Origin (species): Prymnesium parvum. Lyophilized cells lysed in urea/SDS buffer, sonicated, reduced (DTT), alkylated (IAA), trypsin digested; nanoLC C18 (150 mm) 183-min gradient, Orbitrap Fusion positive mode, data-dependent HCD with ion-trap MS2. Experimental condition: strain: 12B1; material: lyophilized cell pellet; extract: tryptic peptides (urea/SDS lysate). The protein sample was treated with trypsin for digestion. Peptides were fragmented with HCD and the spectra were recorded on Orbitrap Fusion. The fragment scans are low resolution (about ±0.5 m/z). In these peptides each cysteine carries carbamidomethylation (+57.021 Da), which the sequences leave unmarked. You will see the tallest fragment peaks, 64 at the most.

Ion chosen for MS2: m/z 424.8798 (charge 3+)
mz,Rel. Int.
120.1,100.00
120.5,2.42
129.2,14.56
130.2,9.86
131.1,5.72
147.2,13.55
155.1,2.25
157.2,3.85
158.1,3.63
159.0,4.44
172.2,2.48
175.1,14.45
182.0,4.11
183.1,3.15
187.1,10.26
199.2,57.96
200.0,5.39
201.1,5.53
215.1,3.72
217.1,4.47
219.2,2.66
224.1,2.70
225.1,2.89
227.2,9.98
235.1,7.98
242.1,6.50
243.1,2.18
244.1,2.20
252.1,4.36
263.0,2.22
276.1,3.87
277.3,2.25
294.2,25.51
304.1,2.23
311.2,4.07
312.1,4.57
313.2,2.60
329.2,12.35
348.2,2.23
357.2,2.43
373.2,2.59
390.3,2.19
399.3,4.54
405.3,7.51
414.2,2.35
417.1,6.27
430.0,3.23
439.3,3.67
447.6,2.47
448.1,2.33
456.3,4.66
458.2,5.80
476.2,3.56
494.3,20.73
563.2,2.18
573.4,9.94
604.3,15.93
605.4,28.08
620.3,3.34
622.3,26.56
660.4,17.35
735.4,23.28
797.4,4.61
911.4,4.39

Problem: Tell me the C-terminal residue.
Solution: Arginine, R.

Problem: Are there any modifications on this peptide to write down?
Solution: Modifications to report: none.

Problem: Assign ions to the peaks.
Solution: immonium F at 120.1; y1 at 175.1; a2 at 235.1; b2 at 263.0; y2 at 304.1; y3 at 417.1; y8(2+) at 456.3; b4-18 at 458.2; b4 at 476.2; y5 at 573.4; y6 at 660.4; y7 at 797.4; y8 at 911.4

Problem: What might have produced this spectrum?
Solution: FDVNHSGVLER
Assignment confidence: confident, 99%

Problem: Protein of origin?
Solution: EF-hand domain-containing protein (AB1Y20_015451, A0AB34JXX8), residues 60 to 70 (not unique: other genes encoding it, 1).